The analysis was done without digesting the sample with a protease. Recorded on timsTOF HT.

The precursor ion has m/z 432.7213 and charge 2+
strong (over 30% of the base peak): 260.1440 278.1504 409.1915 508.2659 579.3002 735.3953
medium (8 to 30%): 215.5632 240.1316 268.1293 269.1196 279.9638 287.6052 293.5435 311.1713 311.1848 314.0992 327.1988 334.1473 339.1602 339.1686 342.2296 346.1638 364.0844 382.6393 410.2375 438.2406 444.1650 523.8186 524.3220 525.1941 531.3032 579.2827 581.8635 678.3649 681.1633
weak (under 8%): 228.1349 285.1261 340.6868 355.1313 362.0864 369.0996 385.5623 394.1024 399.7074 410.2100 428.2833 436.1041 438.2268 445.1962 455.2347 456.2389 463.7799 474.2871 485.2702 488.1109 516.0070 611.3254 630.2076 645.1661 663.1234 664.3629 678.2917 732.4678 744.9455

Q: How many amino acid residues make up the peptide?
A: 8 residues in total.

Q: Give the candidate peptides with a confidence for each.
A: EGVAVMKM
Confidence: very high

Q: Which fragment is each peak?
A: internal GVA 228.1349, y2-H2O 260.1440, b3-H2O 268.1293, y2 278.1504, internal GVAV 327.1988, b4-H2O 339.1686, y3 409.1915, b5-H2O 438.2406, b5 456.2389, y4 508.2659, y5 579.3002, y6 678.3649, y7 735.3953

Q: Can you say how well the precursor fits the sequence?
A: That is an error of +4.1 ppm, since the calculated m/z is 432.7195.

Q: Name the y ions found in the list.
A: y2, y3, y4, y5, y6 and y7.

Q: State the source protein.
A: Ras GTPase-activating-like protein IQGAP2 (Iqgap2, Q3UQ44), residues 1546 to 1553.

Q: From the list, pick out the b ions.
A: b5.